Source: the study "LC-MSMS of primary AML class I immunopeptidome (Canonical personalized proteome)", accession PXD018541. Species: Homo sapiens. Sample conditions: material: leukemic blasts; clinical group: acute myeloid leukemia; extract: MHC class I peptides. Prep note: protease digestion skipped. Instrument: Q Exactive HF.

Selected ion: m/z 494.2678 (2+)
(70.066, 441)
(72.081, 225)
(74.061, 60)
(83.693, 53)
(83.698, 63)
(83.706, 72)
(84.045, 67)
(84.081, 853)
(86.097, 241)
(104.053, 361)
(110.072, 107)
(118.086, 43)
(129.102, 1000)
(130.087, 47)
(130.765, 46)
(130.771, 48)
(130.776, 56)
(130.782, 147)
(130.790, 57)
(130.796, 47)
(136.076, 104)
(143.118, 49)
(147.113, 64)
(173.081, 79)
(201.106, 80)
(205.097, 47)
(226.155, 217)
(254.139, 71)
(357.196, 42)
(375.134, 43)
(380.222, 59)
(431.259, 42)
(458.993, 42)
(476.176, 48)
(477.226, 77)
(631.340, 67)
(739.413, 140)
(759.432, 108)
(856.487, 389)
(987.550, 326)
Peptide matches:
  MPKAEKNAV 99%
Molecular formula: C42H74N12O13S; Monoisotopic mass: 986.5219 Da; Precursor mass error: -0.9 ppm; Matched intensity: 45%; Bond coverage: 5 of 8; Taxon: Homo sapiens; Observed mass: 986.521 Da
Marked peaks:
  70.066 P immonium
  72.081 V immonium
  84.045 E-H2O immonium
  84.081 K-NH3 immonium
  104.053 M immonium
  118.086 y1
  201.106 a2
  357.196 b3
  380.222 y7^2
  431.259 y4
  631.340 y6
  759.432 y7
  856.487 y8